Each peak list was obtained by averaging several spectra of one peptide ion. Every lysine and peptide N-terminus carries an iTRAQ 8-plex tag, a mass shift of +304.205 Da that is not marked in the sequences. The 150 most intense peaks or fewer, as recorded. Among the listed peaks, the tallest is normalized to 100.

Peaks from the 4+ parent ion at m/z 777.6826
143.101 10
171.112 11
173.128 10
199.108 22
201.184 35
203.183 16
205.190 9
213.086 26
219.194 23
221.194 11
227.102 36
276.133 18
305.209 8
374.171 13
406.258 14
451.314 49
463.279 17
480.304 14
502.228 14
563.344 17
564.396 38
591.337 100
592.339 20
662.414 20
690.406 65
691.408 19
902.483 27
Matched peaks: y1 +K = 451.31 | y2 +I = 564.40 | b1 +T = 406.26 | b2 +G = 463.28 | b3 +Q = 591.34 | b4 +V = 690.41 | b6 +PD = 902.48 | a3 = 563.34 | a4 = 662.41 | internal PT-CO = 171.11 | internal PT = 199.11 | internal PD = 213.09 | internal PE = 227.10 | internal FQ = 276.13 | internal PEF = 374.17 | internal PEFQ = 502.23 | cleaved tag = 305.21 | b3 13C = 592.34 | b4 13C = 691.41
Top hit: TGQVPDPTSTDNPEFQIVLSIIK
Probability correct: 90%
Calculated mass: 3106.7012 Da; Bonds covered: 7 of 22; Protein's organism: Arabidopsis thaliana

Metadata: Sample organism: Arabidopsis thaliana. Fragmentation by HCD.